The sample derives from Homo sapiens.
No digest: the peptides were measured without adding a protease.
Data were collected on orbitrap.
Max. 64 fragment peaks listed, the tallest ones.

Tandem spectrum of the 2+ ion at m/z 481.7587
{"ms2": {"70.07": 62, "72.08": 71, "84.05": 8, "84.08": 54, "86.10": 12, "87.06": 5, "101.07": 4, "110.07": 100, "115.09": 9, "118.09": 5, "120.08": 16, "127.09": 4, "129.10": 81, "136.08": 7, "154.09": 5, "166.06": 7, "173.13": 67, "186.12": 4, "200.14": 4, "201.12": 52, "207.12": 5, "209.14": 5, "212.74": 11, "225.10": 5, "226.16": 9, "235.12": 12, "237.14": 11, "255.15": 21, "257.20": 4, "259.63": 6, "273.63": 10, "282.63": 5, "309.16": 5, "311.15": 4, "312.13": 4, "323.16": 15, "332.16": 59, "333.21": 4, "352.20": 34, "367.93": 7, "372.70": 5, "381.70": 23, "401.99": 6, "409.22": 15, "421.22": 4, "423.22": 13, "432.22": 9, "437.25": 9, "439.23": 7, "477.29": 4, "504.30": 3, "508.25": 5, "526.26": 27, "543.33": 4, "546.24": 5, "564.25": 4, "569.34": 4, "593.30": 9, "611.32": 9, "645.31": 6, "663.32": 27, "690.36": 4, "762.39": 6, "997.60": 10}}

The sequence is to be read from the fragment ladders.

Precursor m/z 481.7587, charge 2+, neutral mass 961.503 Da.

We read the y series from the C-terminus, starting from water plus a proton (19.018):
y1 118.09: +99.07 = V
y2 255.15: +137.06 = H
y3 352.20: +97.05 = P
y4 439.23: +87.03 = S
y5 526.26: +87.03 = S
y6 663.32: +137.06 = H
y7 762.39: +99.07 = V
From the last y ion up to MH+: 200.12 = a gap consistent with L/I + S, or T + V

b series, reading in from the N-terminus, initial value a proton (1.007):
b2 201.12: +200.11 = a gap consistent with L/I + S, or T + V
b4 437.25: +236.13 = a gap consistent with H + V
b6 611.32: +174.07 = a gap consistent with S + S
Last b ion to MH+ minus water: 333.18 = an open gap

Result: [200.11 Da]VHSSPHV, incomplete where a mass is shown.

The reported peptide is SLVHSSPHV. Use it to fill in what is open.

200.11: SL, 200.116 by calculation
The whole peptide comes to 961.498 Da, against 961.503 measured.

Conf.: 99%
Peaks accounted for: 118.09 [y1], 255.15 [y2], 352.20 [y3], 439.23 [y4], 526.26 [y5], 663.32 [y6], 332.16 [y6^2], 762.39 [y7], 381.70 [y7^2], 201.12 [b2], 437.25 [b4], 611.32 [b6], 423.22 [b8^2], 237.14 [y2-H2O], 421.22 [y4-H2O], 508.25 [y5-H2O], 645.31 [y6-H2O], 323.16 [y6-H2O^2], 372.70 [y7-H2O^2], 593.30 [b6-H2O], 690.36 [b7-H2O], 173.13 [a2], 207.12 [internal PH-CO], 225.10 [internal HS], 235.12 [internal PH], 312.13 [internal HSS], 70.07 [imm P], 72.08 [imm V], 86.10 [imm L/I], 110.07 [imm H]